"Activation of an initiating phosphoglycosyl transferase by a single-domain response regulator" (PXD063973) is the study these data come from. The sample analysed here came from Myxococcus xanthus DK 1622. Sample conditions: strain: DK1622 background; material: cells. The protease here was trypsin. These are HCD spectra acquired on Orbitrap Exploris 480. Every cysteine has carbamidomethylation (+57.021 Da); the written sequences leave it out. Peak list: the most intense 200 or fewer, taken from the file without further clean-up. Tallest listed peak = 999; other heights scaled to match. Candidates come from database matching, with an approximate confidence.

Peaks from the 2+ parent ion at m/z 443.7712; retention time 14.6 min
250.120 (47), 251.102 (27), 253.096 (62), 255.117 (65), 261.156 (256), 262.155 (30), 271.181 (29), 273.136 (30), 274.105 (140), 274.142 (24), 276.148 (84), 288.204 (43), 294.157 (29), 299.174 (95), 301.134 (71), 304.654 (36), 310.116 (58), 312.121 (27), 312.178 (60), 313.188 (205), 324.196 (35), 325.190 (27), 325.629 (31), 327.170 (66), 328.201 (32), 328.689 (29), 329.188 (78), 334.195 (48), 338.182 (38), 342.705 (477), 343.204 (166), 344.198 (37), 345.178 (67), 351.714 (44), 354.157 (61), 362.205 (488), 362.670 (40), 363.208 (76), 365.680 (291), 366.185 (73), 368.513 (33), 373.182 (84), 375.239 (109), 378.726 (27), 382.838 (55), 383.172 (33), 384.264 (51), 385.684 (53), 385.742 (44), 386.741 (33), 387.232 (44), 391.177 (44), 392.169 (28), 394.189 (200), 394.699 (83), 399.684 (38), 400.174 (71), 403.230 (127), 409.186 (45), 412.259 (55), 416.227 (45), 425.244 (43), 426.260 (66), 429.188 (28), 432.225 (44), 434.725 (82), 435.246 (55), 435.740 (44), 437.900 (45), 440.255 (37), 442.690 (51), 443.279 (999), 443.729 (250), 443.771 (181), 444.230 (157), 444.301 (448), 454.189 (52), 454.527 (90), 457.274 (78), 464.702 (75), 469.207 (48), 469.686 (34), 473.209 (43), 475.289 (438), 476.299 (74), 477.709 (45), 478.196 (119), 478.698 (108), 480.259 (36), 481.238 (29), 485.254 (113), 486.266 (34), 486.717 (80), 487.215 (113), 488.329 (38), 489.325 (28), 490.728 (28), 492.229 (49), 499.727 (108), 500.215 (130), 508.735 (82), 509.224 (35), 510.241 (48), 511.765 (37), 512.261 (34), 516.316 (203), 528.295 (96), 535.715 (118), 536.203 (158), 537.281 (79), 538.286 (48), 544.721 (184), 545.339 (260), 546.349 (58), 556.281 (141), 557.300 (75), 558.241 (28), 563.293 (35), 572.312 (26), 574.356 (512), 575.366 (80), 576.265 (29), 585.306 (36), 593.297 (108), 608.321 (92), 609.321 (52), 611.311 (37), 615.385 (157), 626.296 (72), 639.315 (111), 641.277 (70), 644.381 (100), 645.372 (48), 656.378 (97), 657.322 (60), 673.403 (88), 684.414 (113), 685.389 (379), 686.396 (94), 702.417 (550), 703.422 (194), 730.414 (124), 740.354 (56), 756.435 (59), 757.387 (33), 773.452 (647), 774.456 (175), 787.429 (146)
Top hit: LAQVLTNK, probability 0.99
Calculated mass: 885.5284 Da | Mass error: -0.6 ppm | Share of listed intensity explained: 35% | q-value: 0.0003 | Protein: Alkyl hydroperoxide reductase AhpD (ahpD, Q1DC08) | Protein's organism: Myxococcus xanthus | Precursor neutral mass: 885.528 Da | Residues the ladder does not order: N7-K8
Peak identities: 261.156 y2 | 299.174 int. AQV | 313.188 b3 | 342.705 y6-18(2+) | 343.204 y6-18(2+) 13C | 344.198 y3-18 | 345.178 y3-17 | 351.714 y6(2+) | 362.205 y3 | 363.208 y3 13C | 384.264 a4 | 387.232 y7(2+) | 412.259 b4 | 443.771 prec(2+) | 457.274 y4-18 | 475.289 y4 | 574.356 y5 | 684.414 y6-18 | 685.389 y6-17 | 686.396 y6-17 13C | 702.417 y6 | 703.422 y6 13C | 756.435 y7-17 | 773.452 y7 | 774.456 y7 13C
Apparently also in the isolation window: TGDVLVER [z=2] - 274.105 b3 | 403.230 y3 | 516.316 y4 | 615.385 y5 | 730.414 y6 | 787.429 y7